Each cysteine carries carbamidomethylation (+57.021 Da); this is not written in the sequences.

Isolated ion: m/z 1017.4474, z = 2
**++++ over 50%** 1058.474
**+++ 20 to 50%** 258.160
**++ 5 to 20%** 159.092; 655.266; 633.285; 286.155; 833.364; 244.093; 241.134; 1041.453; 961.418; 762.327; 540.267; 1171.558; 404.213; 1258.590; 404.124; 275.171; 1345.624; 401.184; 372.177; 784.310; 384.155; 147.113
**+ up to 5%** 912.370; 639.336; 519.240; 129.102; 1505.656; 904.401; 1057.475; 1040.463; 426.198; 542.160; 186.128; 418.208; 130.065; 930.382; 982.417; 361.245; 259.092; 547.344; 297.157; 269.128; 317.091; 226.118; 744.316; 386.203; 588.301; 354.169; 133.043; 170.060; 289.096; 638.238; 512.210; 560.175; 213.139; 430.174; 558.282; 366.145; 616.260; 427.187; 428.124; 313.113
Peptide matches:
- WVDQCSSLPGAAENDEGAK - near certain, 99%
Precursor error: +0.3 ppm | Matched intensity: 71% | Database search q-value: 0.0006 | Protein match: Glutathione S-transferase 1-like (LOC118265803, A0A5Q0TYT2) | Protein positions: 185-203 | Organism: Spodoptera frugiperda
Assigned peaks:
y1+: 147.11
y3+: 275.17
y4+: 404.21
y5+: 519.24
y6+: 633.29
y7+: 762.33
y8+: 833.36
y9+: 904.40
y10+: 961.42
y11+: 1058.47
y12+: 1171.56
y13+: 1258.59
y14+: 1345.62
y15+: 1505.66
b2+: 286.16
b3+: 401.18
y1-H2O+: 129.10
y4-H2O+: 386.20
y6-NH3+: 616.26
y7-H2O+: 744.32
y11-H2O+: 1040.46
y11-NH3+: 1041.45
b4-NH3+: 512.21
a2+: 258.16
int(PGA): 226.12
int(DQ): 244.09
int(QC): 289.10
int(PGAA): 297.16
int(DQC): 404.12
int(PGAAE): 426.20
imm. C(cam): 133.04
imm. W: 159.09

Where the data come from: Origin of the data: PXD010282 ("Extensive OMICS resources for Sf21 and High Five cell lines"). Species in the dataset: Spodoptera frugiperda and Trichoplusia ni. Proteolysis: trypsin. Fragments with a clear isotope pattern were recalculated as singly charged ions.